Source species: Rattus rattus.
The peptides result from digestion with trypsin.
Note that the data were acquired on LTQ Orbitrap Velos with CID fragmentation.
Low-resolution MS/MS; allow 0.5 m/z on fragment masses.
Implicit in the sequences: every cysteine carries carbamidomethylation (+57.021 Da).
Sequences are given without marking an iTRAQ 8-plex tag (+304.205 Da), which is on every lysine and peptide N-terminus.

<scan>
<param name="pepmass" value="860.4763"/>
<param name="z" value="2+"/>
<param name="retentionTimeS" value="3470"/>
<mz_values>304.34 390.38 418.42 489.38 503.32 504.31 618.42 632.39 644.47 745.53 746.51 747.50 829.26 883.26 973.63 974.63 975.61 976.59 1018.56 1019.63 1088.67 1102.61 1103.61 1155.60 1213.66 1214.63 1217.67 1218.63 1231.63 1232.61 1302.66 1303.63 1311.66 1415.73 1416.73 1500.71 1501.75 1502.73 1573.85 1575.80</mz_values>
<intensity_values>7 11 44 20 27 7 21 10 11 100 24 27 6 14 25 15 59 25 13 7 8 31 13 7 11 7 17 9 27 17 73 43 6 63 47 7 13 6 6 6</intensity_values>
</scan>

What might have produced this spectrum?
1. LAEELDLELQSR (confidence 0.99)

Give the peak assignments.
- 745.53: y6
- 1302.66: y11
- 975.61: b6
- 418.42: b1
- 1303.63: y11 iso1
- 1102.61: y9
- 747.50: b4
- 503.32: y4
- 1231.63: y10
- 973.63: y8
- 976.59: b6 iso1
- 746.51: y6 iso1
- 618.42: b3
- 489.38: b2
- 1217.67: b8
- 1232.61: y10 iso1
- 974.63: y8 iso1
- 1103.61: y9 iso1
- 390.38: a1
- 1213.66: y10-H2O
- 632.39: y5
- 1218.63: b8 iso1
- 1088.67: b7
- 504.31: y4 iso1

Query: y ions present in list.
y4, y5, y6, y8, y9, y10 and y11.

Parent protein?
non-specific serine/threonine protein kinase (Cdc42bpg, D3Z837, Rattus norvegicus), residues 658 to 669.

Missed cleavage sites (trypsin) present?
Zero missed sites.

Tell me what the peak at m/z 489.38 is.
The ion b2 gives the peak at m/z 489.38; it corresponds to the first 2 residues (LA), charge 1+.